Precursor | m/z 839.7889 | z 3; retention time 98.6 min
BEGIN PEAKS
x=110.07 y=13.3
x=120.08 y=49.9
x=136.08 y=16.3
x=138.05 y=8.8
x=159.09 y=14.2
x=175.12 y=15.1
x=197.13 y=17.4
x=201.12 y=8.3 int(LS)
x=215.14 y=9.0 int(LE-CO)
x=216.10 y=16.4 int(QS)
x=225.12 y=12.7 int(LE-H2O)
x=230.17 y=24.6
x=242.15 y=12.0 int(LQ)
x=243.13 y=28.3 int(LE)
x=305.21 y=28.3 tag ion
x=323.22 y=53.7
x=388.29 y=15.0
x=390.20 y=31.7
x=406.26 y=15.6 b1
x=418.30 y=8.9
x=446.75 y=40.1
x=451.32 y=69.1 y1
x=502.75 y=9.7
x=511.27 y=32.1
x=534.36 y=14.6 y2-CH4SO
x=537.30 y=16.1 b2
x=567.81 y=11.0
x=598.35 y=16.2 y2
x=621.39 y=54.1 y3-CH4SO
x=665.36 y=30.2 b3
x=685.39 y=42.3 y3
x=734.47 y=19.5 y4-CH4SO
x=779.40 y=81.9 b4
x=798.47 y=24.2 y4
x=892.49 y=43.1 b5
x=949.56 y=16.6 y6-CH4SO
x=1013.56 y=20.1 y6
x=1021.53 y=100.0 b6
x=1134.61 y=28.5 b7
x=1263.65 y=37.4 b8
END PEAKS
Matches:
  (tmtpro)-TMQNLEIELQSQLSM(ox)K(tmtpro): confident, 99%
Formula: C95[13C]14H187N23[15N]4O35S2
Error: -1.1 ppm

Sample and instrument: The sample was prepared from Homo sapiens. Peptides were generated by digestion with trypsin. The instrument was Orbitrap Exploris 480, and the fragmentation method was HCD.